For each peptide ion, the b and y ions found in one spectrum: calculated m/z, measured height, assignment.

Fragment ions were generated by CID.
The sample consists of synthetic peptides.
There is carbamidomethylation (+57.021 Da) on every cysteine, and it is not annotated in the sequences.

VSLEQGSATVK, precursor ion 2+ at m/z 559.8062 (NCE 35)
187.11 9 b2
246.18 7 y2
281.66 3 y6(2+)
300.19 5 b3
345.69 3 y7(2+)
347.23 14 y3
410.21 4 y8(2+)
418.27 12 y4
429.23 31 b4
466.76 90 y9(2+)
505.30 13 y5
510.27 21 y10(2+)
614.31 5 b6
690.38 100 y7
701.35 2 b7
772.38 5 b8
819.42 81 y8
873.43 4 b9
932.50 48 y9
972.50 7 b10
1019.54 19 y10

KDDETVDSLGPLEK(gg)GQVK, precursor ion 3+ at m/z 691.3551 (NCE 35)
216.13 1 y4(2+)
244.13 4 b2
246.18 5 y2
295.13 2 b5(2+)
337.20 2 y5(2+)
344.66 2 b6(2+)
359.16 6 b3
374.24 8 y3
401.72 6 y6(2+)
431.26 28 y4
445.69 6 b8(2+)
458.27 4 y7(2+)
488.20 8 b4
502.23 6 b9(2+)
506.79 91 y8(2+)
530.74 10 b10(2+)
535.30 68 y9(2+)
579.27 5 b11(2+)
589.25 10 b5
591.85 15 y10(2+)
635.36 31 y11(2+)
635.81 7 b12(2+)
673.40 100 y5
700.33 4 b13(2+)
742.41 7 y13(2+)
792.93 5 y14(2+)
802.44 37 y6
803.34 32 b7
821.40 14 b14(2+)
849.91 8 b15(2+)
857.45 14 y15(2+)
890.37 22 b8
913.94 10 b16(2+)
914.97 15 y16(2+)
915.53 20 y7
963.48 29 b17(2+)
972.48 31 y17(2+)
1003.46 30 b9
1012.58 33 y8
1060.48 33 b10
1069.60 32 y9
1182.68 2 y10
1269.72 2 y11
1270.62 4 b12
1399.66 3 b13

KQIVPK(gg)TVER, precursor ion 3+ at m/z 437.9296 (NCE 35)
175.12 4 y1
257.16 2 b2
304.16 7 y2
370.24 7 b3
373.71 1 y5(2+)
403.23 15 y3
404.76 13 b6(2+)
422.24 100 y6(2+)
455.28 2 b7(2+)
469.31 64 b4
471.77 11 y7(2+)
504.28 36 y4
504.81 10 b8(2+)
528.31 3 y8(2+)
566.37 2 b5
569.33 3 b9(2+)
592.34 8 y9(2+)
843.47 2 y6

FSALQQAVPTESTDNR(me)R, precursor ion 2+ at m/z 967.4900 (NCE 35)
306.14 6 b3
345.24 4 y2
419.23 8 b4
459.28 100 y3
496.74 6 y8(2+)
545.27 23 y9(2+)
547.29 18 b5
574.31 6 y4
594.80 10 y10(2+)
630.32 19 y11(2+)
675.35 15 y5
694.35 8 y12(2+)
746.38 39 b7
758.38 13 y13(2+)
762.39 46 y6
814.92 25 y14(2+)
845.45 82 b8
850.44 27 y15(2+)
880.43 3 b16(2+)
891.43 12 y7
893.96 18 y16(2+)
942.50 6 b9
992.48 2 y8
1043.55 5 b10
1089.53 71 y9
1172.59 35 b11
1188.60 12 y10
1259.63 9 b12
1360.67 1 b13
1387.69 2 y12
1475.70 28 b14
1515.75 1 y13
1759.86 17 b16